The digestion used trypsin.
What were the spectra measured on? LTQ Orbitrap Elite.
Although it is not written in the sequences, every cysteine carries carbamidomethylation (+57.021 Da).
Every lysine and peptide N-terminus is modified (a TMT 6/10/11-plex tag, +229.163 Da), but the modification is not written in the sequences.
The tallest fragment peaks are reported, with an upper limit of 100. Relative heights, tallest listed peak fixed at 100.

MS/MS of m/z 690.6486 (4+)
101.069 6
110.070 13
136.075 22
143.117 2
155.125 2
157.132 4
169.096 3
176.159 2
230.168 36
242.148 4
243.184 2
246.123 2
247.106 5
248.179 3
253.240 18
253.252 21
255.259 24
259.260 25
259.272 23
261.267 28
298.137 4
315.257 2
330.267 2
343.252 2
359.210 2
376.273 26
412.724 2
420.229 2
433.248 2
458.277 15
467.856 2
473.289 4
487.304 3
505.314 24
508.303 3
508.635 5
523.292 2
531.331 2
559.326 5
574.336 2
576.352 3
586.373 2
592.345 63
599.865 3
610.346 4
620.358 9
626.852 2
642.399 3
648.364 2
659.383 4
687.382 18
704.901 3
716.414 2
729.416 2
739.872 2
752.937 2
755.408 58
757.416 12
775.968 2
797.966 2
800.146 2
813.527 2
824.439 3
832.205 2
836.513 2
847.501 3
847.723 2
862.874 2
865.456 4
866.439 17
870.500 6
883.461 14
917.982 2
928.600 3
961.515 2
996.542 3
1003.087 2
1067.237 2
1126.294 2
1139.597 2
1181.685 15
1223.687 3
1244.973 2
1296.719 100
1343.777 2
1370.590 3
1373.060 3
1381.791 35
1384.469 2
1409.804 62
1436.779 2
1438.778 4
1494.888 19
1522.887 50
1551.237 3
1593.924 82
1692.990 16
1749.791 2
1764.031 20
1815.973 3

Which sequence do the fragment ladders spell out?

Neutral mass 2758.565 Da (precursor m/z 690.6486, 4+).

y ladder as read from the C-terminus, with water plus a proton (19.018) as the base:
y1 376.273: +357.255 = K(+229.16)
y2 505.314: +129.041 = E
y3 592.345: +87.031 = S
y4 755.408: +163.063 = Y
y5 883.461: +128.053 = Q
y6 996.542: +113.081 = L/I
Taking the last y ion from MH+ leaves 1763.03 = a stretch of undetermined residues

Series: b; read from: N-terminus; start: a proton (1.007):
b1 343.252: +342.245 = L/I with the terminal +229.16
b2 458.277: +115.025 = D
b3 559.326: +101.049 = T
b4 687.382: +128.056 = Q
b5 824.439: +137.057 = H
b6 1181.685: +357.246 = K(+229.16)
b7 1296.719: +115.034 = D
b8 1409.804: +113.085 = L/I
b9 1522.887: +113.083 = L/I
b10 1593.924: +71.037 = A
b11 1692.990: +99.066 = V
b12 1764.031: +71.041 = A

The spectrum matches LDTQHKDLIAVAIQYSEK, whose calculated mass is 2758.584 Da. The masses do not tell L from I, so that choice is not read from the ladders.

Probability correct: 99%
Fragment assignments: 376.273 -> y1 +K; 505.314 -> y2 +E; 592.345 -> y3 +S; 755.408 -> y4 +Y; 883.461 -> y5 +Q; 996.542 -> y6 +I; 343.252 -> b1 +L; 458.277 -> b2 +D; 559.326 -> b3 +T; 687.382 -> b4 +Q; 824.439 -> b5 +H; 412.724 -> b5++; 1181.685 -> b6 +K; 1296.719 -> b7 +D; 1409.804 -> b8 +L; 1522.887 -> b9 +I; 508.303 -> b9+++; 1593.924 -> b10 +A; 1692.990 -> b11 +V; 1764.031 -> b12 +A; 1003.087 -> b14++ +IQ; 487.304 -> y2-H2O; 574.336 -> y3-H2O; 865.456 -> y5-H2O; 866.439 -> y5-NH3; 610.346 -> y9-H2O++; 752.937 -> b9-H2O++; 315.257 -> a1; 531.331 -> a3; 659.383 -> a4; 1494.888 -> a9; 242.148 -> int IQ; 473.289 -> int KD; 586.373 -> int KDL; 101.069 -> imm. Q; 110.070 -> imm. H; 136.075 -> imm. Y; 230.168 -> tag ion; 508.635 -> b9+++ iso1